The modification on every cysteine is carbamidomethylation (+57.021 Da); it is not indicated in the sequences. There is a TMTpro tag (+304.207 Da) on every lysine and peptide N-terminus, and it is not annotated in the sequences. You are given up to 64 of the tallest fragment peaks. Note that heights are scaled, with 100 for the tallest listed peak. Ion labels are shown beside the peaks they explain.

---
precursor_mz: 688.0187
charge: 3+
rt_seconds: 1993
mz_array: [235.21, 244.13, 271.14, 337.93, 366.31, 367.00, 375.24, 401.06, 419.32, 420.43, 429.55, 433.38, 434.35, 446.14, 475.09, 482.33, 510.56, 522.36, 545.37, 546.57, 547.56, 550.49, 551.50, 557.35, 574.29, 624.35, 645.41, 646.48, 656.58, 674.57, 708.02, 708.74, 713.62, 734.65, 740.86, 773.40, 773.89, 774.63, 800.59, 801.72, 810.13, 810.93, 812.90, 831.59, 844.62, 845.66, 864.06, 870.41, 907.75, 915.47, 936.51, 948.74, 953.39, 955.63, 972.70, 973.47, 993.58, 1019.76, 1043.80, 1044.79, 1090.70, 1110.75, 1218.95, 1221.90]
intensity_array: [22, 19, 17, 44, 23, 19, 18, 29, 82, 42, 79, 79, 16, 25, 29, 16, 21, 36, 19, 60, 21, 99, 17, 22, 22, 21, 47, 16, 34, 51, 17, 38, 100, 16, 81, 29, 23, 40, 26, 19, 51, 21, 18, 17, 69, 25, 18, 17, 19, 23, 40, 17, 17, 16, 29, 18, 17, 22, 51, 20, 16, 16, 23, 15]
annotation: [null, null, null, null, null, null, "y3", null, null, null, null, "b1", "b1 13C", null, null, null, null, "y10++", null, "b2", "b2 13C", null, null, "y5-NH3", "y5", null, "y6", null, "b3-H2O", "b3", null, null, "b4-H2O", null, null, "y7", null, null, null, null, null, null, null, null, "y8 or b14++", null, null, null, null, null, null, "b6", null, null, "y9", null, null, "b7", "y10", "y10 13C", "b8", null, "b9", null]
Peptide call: QIQGCGAAQAQAQAEAR
ID confidence: 99%
Precursor mass error: -0.2 ppm | Intensity explained: 39% | Backbone bonds with an ion: 11 of 16 | Observed mass: 2061.034 Da | Stretches of unproven order: G4-G6, Q13-A14, E15-R17

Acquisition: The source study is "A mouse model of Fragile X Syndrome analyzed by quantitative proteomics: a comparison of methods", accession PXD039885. Sample organism: Mus musculus. Experimental condition: material: cerebellum; tmt mix: wild type and Fmr1 knockout. Proteins were digested with trypsin. The spectra come from Orbitrap Eclipse, and fragmentation was by HCD. Expect fragment mass errors of up to 0.5 m/z.